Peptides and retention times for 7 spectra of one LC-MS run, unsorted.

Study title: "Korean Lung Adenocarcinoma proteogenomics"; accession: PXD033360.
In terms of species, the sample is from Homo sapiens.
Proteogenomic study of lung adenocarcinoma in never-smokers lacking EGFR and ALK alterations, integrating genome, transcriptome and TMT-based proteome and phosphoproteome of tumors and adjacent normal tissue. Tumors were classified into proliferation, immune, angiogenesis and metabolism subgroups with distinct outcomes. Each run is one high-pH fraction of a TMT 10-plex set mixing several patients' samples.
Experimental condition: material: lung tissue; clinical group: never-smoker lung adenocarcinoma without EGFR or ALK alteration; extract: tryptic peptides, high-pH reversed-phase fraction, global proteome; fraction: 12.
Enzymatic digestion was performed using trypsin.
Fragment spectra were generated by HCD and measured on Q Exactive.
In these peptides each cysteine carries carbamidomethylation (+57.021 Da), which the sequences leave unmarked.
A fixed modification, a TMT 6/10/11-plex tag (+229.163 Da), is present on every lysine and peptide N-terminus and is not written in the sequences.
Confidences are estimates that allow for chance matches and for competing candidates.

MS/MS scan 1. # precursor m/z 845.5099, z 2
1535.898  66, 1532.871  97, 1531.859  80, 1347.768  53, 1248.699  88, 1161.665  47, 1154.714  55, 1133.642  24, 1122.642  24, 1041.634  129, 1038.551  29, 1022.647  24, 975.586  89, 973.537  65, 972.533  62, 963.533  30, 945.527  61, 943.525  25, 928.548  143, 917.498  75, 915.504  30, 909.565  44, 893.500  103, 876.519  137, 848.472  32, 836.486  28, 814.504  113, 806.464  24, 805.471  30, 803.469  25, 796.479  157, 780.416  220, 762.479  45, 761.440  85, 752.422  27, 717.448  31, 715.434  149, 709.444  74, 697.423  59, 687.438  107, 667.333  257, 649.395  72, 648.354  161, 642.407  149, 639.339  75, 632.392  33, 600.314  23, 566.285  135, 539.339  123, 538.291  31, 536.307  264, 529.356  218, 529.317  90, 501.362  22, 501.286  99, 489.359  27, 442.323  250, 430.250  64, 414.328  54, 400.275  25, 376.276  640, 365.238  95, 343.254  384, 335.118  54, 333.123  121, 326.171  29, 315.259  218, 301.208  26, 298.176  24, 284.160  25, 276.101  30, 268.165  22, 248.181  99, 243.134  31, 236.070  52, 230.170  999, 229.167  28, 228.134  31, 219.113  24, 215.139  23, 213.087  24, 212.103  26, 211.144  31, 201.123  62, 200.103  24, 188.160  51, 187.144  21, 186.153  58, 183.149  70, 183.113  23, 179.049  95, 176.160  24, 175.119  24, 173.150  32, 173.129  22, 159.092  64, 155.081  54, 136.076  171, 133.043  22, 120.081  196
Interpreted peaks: 376.276 [y_1]; 536.307 [y_2]; 649.395 [y_3]; 762.479 [y_4]; 876.519 [y_5]; 975.586 [y_6]; 1161.665 [y_7]; 1248.699 [y_8]; 1347.768 [y_9]; 343.254 [b_1]; 442.323 [b_2]; 529.356 [b_3]; 715.434 [b_4]; 814.504 [b_5]; 928.548 [b_6]; 1041.634 [b_7]; 1154.714 [b_8]; 430.250 [y_5-NH3++]; 697.423 [b_4-H2O]; 315.259 [a_1]; 414.328 [a_2]; 501.362 [a_3]; 687.438 [a_4]; 133.043 [C(cam) immonium]; 159.092 [W immonium]; 230.170 [tag ion]
Best match: LVSWVNLICK
Reliability: 0.99
Retention time: 174.9 min

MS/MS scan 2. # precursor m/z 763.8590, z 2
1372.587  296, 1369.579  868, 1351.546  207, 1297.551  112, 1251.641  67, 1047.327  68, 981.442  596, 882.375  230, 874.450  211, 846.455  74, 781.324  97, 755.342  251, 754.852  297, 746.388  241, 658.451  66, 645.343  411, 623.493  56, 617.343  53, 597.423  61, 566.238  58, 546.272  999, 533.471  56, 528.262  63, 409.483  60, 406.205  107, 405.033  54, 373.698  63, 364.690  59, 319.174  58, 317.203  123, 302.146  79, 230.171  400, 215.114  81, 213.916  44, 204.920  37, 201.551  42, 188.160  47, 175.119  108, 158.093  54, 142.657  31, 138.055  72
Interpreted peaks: 175.119 [y_1]; 319.174 [y_3]; 406.205 [y_4]; 566.238 [y_5]; 781.324 [y_7]; 882.375 [y_8]; 981.442 [y_9]; 317.203 [b_1]; 546.272 [b_3]; 645.343 [b_4]; 746.388 [b_5]; 874.450 [b_6]; 158.093 [y_1-NH3]; 215.114 [y_2-NH3]; 302.146 [y_3-NH3]; 528.262 [b_3-H2O]; 617.343 [a_4]; 846.455 [a_6]; 754.852 [precursor-H2O++]; 755.342 [precursor-NH3++]; 230.171 [tag ion]
Best match: SNDVTQSCSSGR
Reliability: 0.99
Retention time: 72.5 min

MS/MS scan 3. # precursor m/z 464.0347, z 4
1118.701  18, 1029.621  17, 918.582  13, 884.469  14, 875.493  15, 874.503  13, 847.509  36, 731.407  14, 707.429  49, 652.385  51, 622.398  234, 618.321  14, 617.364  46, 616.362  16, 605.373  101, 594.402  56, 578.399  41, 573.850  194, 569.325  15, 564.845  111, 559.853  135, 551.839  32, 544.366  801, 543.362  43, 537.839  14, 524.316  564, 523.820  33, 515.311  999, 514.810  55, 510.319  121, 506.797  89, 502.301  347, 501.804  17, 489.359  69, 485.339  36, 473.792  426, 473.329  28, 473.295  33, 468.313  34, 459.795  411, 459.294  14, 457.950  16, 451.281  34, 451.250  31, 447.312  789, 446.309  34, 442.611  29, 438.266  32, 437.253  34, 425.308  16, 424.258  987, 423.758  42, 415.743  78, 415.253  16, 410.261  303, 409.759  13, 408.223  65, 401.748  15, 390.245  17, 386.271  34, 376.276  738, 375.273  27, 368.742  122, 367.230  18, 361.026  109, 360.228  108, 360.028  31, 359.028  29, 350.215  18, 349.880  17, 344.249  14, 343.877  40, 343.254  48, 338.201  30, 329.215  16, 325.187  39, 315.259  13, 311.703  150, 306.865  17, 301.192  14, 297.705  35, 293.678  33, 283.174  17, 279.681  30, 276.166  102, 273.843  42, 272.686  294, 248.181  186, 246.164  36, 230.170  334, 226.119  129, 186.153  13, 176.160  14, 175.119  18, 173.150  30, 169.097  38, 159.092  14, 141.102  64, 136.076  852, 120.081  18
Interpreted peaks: 376.276 [y_1]; 447.312 [y_2]; 544.366 [y_3]; 272.686 [y_3++]; 707.429 [y_4]; 616.362 [y_9++]; 386.271 [b_1]; 485.339 [b_2]; 622.398 [b_3]; 311.703 [b_3++]; 360.228 [b_4++]; 847.509 [b_5]; 424.258 [b_5++]; 283.174 [b_5+++]; 473.792 [b_6++]; 524.316 [b_7++]; 349.880 [b_7+++]; 573.850 [b_8++]; 437.253 [b_9+++]; 468.313 [b_2-NH3]; 605.373 [b_3-NH3]; 415.253 [b_5-H2O++]; 415.743 [b_5-NH3++]; 1029.621 [b_7-H2O]; 515.311 [b_7-H2O++]; 564.845 [b_8-H2O++]; 594.402 [a_3]; 141.102 [PA-CO internal]; 169.097 [PA internal]; 226.119 [PQ internal]; 325.187 [PQV internal]; 136.076 [Y immonium]; 230.170 [tag ion]; 350.215 [b_7+++ iso1]
Best match: RVHPQVTVYPAK
Reliability: 0.99
Retention time: 97.5 min

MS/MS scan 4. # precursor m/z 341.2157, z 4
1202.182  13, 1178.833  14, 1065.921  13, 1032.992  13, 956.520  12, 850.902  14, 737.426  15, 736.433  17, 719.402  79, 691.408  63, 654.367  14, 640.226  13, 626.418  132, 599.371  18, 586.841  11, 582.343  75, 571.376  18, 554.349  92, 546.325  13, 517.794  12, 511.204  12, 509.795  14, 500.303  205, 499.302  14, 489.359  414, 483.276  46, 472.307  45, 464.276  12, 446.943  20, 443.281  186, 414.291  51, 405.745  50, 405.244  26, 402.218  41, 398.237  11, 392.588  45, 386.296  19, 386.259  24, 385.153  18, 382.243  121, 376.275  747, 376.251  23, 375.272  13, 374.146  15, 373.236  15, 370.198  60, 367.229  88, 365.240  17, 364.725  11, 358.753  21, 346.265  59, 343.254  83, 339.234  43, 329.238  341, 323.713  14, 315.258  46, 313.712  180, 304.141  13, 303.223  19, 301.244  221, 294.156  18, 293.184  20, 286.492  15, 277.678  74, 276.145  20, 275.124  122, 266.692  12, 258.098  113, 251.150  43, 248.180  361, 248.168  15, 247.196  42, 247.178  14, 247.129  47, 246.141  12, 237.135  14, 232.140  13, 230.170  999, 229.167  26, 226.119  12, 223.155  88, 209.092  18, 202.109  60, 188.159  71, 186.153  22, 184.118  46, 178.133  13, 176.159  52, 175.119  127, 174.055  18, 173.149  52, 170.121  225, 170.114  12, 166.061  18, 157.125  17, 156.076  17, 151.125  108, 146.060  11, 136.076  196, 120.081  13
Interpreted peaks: 376.275 [y_1]; 489.359 [y_2]; 626.418 [y_3]; 313.712 [y_3++]; 382.243 [y_4++]; 329.238 [b_1]; 443.281 [b_2]; 500.303 [b_3]; 599.371 [b_4]; 736.433 [b_5]; 483.276 [b_3-NH3]; 582.343 [b_4-NH3]; 719.402 [b_5-NH3]; 301.244 [a_1]; 472.307 [a_3]; 571.376 [a_4]; 294.156 [GVH internal]; 230.170 [tag ion]
Best match: VNGVHHIK
Reliability: 0.99
Retention time: 80.0 min

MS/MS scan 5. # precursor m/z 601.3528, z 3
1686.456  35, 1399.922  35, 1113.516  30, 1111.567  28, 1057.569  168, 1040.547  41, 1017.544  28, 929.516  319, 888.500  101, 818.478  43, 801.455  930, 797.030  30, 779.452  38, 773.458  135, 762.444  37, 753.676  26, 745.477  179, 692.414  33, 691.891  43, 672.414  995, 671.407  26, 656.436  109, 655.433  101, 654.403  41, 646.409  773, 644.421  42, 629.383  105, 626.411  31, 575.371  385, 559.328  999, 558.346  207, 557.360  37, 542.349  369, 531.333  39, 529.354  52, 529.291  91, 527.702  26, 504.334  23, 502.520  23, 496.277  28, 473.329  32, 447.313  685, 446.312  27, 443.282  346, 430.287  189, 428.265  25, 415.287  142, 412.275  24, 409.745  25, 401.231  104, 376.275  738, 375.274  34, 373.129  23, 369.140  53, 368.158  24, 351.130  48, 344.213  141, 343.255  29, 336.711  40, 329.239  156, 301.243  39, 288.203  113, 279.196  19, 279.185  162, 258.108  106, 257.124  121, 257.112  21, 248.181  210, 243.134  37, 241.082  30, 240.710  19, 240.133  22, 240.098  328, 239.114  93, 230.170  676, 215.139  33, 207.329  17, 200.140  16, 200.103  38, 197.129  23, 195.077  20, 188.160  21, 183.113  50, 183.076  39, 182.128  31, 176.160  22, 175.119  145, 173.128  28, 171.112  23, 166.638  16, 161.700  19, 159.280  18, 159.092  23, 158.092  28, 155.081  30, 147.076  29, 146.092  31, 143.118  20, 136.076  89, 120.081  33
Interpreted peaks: 376.275 [y_1]; 447.313 [y_2]; 575.371 [y_3]; 646.409 [y_4]; 745.477 [y_5]; 329.239 [b_1]; 430.287 [b_2]; 559.328 [b_3]; 672.414 [b_4]; 801.455 [b_5]; 929.516 [b_6]; 1057.569 [b_7]; 557.360 [y_3-H2O]; 558.346 [y_3-NH3]; 629.383 [y_4-NH3]; 412.275 [b_2-H2O]; 654.403 [b_4-H2O]; 1040.547 [b_7-NH3]; 301.243 [a_1]; 531.333 [a_3]; 644.421 [a_4]; 773.458 [a_5]; 143.118 [VA-CO internal]; 171.112 [VA internal]; 200.103 [AQ internal]; 215.139 [EL-CO internal]; 240.098 [EQ-H2O internal]; 243.134 [EL internal]; 257.124 [QQ internal]; 258.108 [EQ internal]; 230.170 [tag ion]
Best match: VTELEQQVAQAK
Reliability: 0.99
Retention time: 147.5 min

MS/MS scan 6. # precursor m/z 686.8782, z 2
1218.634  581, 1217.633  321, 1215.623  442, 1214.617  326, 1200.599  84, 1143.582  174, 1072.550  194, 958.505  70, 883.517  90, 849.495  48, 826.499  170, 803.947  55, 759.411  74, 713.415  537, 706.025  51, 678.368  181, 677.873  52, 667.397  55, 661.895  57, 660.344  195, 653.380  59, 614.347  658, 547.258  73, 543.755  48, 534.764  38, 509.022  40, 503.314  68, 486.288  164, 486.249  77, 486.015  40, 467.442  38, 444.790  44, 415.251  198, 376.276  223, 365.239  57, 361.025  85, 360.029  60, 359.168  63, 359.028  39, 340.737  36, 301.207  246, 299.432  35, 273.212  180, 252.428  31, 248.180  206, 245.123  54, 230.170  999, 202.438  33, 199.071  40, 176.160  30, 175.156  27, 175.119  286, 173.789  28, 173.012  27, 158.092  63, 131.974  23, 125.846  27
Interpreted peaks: 175.119 [y_1]; 547.258 [y_5]; 660.344 [y_6]; 759.411 [y_7]; 958.505 [y_9]; 1072.550 [y_10]; 301.207 [b_1]; 415.251 [b_2]; 486.288 [b_3]; 614.347 [b_4]; 713.415 [b_5]; 826.499 [b_6]; 883.517 [b_7]; 158.092 [y_1-NH3]; 245.123 [y_2-NH3]; 359.168 [y_3-NH3]; 273.212 [a_1]; 677.873 [precursor-H2O++]; 678.368 [precursor-NH3++]; 230.170 [tag ion]
Best match: ANAQVLGNNSR
Reliability: 0.99
Retention time: 92.1 min

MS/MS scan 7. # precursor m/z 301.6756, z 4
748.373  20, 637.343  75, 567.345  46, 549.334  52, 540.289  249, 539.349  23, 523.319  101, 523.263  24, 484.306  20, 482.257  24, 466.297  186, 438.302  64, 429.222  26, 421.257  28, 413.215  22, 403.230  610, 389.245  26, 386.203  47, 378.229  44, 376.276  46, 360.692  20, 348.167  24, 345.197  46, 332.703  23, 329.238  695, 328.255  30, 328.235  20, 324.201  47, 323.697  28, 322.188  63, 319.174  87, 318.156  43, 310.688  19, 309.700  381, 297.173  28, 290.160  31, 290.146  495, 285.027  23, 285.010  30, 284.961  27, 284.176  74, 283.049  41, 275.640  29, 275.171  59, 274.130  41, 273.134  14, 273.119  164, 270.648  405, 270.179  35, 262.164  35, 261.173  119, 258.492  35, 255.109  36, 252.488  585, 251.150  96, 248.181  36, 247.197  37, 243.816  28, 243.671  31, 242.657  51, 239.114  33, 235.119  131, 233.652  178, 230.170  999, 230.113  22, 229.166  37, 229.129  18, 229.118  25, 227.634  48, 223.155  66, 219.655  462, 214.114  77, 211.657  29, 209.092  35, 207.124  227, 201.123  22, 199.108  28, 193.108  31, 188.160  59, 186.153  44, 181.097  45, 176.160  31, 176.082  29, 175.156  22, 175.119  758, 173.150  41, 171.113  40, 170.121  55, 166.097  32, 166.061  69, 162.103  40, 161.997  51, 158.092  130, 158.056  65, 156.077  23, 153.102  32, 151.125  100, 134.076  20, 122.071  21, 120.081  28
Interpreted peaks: 175.119 [y_1]; 290.146 [y_2]; 403.230 [y_3]; 540.289 [y_4]; 270.648 [y_4++]; 637.343 [y_5]; 319.174 [y_5++]; 329.238 [b_1]; 466.297 [b_2]; 233.652 [b_2++]; 567.345 [b_3]; 284.176 [b_3++]; 332.703 [b_4++]; 158.092 [y_1-NH3]; 273.119 [y_2-NH3]; 386.203 [y_3-NH3]; 523.263 [y_4-NH3]; 360.692 [y_6-H2O++]; 429.222 [y_7-H2O++]; 549.334 [b_3-H2O]; 275.171 [b_3-H2O++]; 323.697 [b_4-H2O++]; 438.302 [a_2]; 539.349 [a_3]; 297.173 [precursor-H2O++++]; 171.113 [TP-CO internal]; 181.097 [TP-H2O internal]; 199.108 [TP internal]; 201.123 [LD-CO internal]; 207.124 [PH-CO internal]; 223.155 [HL-CO internal]; 229.118 [LD internal]; 235.119 [PH internal]; 239.114 [HT internal]; 251.150 [HL internal]; 230.170 [tag ion]
Best match: VHTPHLDR
Reliability: 0.99
Retention time: 79.2 min